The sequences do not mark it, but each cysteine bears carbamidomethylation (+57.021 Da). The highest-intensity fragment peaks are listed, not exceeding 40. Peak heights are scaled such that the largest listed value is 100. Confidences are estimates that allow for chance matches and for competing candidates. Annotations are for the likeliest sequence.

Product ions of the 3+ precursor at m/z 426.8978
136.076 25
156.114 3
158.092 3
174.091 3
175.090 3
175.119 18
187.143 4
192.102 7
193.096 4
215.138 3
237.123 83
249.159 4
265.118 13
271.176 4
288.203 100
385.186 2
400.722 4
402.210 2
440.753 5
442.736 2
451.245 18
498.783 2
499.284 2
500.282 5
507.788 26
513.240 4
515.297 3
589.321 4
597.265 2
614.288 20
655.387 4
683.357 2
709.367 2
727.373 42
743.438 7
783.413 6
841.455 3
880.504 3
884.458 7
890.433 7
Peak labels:
- 175.119: y1
- 288.203: y2
- 500.282: y4
- 400.722: y7²⁺
- 451.245: y8²⁺
- 507.788: y9²⁺
- 589.321: y10²⁺
- 265.118: b2
- 158.092: y1-NH3
- 271.176: y2-NH3
- 783.413: y7-NH3
- 884.458: y8-NH3
- 442.736: y8-NH3²⁺
- 498.783: y9-H2O²⁺
- 237.123: a2
- 187.143: internal IT-CO
- 215.138: internal IT
- 402.210: internal TGSR
- 136.076: imm. Y
- 499.284: y9-H2O²⁺+i
Interpretation: TYITGSRPDIR
P(correct): 0.99
PTMs: none
Chemical formula: C55H91N17O18
Monoisotopic mass: 1277.6728 Da
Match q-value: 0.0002
Source protein: Phosphomethylpyrimidine synthase (thiC, Q1LS28)
Protein positions: 29-39
Organism: Cupriavidus metallidurans

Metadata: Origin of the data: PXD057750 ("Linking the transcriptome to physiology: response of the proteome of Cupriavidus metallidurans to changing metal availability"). Species of origin: Cupriavidus metallidurans CH34. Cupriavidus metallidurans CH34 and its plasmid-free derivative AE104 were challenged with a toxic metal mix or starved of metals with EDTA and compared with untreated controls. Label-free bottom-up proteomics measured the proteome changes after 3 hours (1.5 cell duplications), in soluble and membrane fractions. Conditions of this sample: medium: Tris-buffered mineral salt medium with sodium gluconate. The proteins underwent trypsin digestion. Run on Orbitrap Exploris 480, fragmented with HCD.